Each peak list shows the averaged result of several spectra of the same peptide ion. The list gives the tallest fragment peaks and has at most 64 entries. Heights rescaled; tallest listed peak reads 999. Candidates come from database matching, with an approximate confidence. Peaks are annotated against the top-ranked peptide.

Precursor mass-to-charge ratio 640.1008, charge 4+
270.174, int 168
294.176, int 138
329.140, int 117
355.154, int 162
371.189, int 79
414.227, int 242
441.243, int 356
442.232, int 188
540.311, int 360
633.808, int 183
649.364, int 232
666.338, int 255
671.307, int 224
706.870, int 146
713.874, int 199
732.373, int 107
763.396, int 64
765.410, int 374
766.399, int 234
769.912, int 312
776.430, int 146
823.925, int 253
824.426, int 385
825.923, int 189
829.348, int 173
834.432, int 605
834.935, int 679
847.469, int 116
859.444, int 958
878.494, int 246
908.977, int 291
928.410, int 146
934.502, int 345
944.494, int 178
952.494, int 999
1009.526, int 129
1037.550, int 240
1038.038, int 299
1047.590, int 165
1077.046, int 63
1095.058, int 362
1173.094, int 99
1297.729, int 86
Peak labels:
mz,ion
270.174,b3
294.176,y2
329.140,int(GVDG)
371.189,int(VGVD)
441.243,y3
540.311,y4
649.364,y11++
706.870,y12++
763.396,y21+++
776.430,y6
823.925,y14++
824.426,y14++ isotope
847.469,y7
859.444,y15++
908.977,y16++
934.502,y8
952.494,y17++
1009.526,b20++
1037.550,y19++
1038.038,y19++ isotope
1047.590,y9
1095.058,y20++
1173.094,y22++
1297.729,y11
Match: LVGVDGLSVASFDHLISAHVVFFK
Probability correct: 99%
Modifications: none
Elemental formula: C121H185N29O32
Order taken from the database: L1-V2, G6-L7, S11-F12, H14-L15, H19-V20, F23-K24

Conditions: The biological material was derived from Zea mays. MS2 fragmentation method: CID.